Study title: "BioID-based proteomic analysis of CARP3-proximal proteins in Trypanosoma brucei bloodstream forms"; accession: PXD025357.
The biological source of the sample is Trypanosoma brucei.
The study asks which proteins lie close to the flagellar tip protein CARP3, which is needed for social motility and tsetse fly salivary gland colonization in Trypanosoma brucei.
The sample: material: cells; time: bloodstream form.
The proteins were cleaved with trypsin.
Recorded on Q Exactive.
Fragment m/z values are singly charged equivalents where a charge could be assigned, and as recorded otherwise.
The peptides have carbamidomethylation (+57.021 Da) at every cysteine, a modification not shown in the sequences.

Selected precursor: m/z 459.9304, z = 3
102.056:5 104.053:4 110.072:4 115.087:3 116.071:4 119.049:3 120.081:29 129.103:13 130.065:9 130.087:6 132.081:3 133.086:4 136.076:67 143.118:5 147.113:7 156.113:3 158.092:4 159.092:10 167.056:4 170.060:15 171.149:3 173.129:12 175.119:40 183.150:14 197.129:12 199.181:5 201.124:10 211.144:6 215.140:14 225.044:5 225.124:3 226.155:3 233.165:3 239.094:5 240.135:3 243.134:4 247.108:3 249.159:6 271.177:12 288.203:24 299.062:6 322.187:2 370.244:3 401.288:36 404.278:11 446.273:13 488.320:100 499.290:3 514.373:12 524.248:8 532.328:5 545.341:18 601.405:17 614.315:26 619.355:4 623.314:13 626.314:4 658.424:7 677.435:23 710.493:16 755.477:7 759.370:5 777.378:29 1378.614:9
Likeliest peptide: KQLEDYLSIIR (prob. 99%)
Modifications: none
Precursor error: +2.2 ppm
Bond coverage: 8 of 10
Species: Trypanosoma brucei
Observed mass: 1376.769 Da
Residues whose order the peaks leave open: K1-L3
Fragment matches:
* 102.056 = imm(E)
* 136.076 = imm(Y)
* 158.092 = y1-NH3
* 173.129 = LS-CO internal
* 175.119 = y1
* 201.124 = LS internal
* 215.140 = LE-CO internal
* 225.124 = LE-H2O internal
* 240.135 = b2-NH3
* 243.134 = LE internal
* 271.177 = y2-NH3
* 288.203 = y2
* 370.244 = b3
* 401.288 = y3
* 488.320 = y4
* 499.290 = b4
* 601.405 = y5
* 614.315 = b5
* 759.370 = b6-H2O
* 777.378 = b6